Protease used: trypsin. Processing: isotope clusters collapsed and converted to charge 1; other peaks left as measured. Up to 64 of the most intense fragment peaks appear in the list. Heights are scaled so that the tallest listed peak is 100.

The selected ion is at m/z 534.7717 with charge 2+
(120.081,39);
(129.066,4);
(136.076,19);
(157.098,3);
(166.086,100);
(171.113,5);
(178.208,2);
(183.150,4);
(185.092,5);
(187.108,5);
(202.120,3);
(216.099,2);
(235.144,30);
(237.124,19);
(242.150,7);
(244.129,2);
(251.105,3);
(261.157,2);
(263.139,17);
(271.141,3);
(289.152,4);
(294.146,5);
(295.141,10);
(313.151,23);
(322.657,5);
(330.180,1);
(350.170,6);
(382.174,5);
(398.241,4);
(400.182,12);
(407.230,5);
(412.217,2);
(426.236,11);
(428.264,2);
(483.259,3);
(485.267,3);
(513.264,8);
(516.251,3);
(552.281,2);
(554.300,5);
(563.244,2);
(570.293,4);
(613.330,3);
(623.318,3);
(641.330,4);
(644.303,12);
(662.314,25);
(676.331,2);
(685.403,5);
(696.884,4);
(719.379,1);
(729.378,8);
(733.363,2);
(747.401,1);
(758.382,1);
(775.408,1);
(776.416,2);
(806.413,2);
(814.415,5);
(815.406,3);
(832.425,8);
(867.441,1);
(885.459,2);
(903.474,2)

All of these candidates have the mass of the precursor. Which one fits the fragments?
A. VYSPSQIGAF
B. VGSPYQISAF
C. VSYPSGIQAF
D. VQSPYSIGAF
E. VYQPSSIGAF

Choice A, VYSPSQIGAF. b and y ions with a match: 12 for A, 6 for B, 7 for C, 9 for D and 10 for E.

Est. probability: 0.99
Ions assigned: 120.081 -> immonium F, 129.066 -> internal-GA, 136.076 -> immonium Y, 157.098 -> internal-SP-28, 166.086 -> y1, 171.113 -> internal-IG, 185.092 -> internal-SP, 216.099 -> internal-SQ, 235.144 -> a2, 237.124 -> y2, 242.150 -> internal-QI, 251.105 -> internal-YS, 263.139 -> b2, 294.146 -> y3, 295.141 -> internal-PSQ-18, 313.151 -> internal-PSQ, 350.170 -> b3, 400.182 -> internal-SPSQ, 407.230 -> y4, 426.236 -> internal-PSQI, 483.259 -> internal-PSQIG, 516.251 -> b5-18, 644.303 -> b6-18, 662.314 -> b6, 719.379 -> y7, 747.401 -> a7, 758.382 -> b7-17, 775.408 -> b7, 806.413 -> y8, 814.415 -> b8-18, 815.406 -> b8-17, 832.425 -> b8, 885.459 -> b9-18, 903.474 -> b9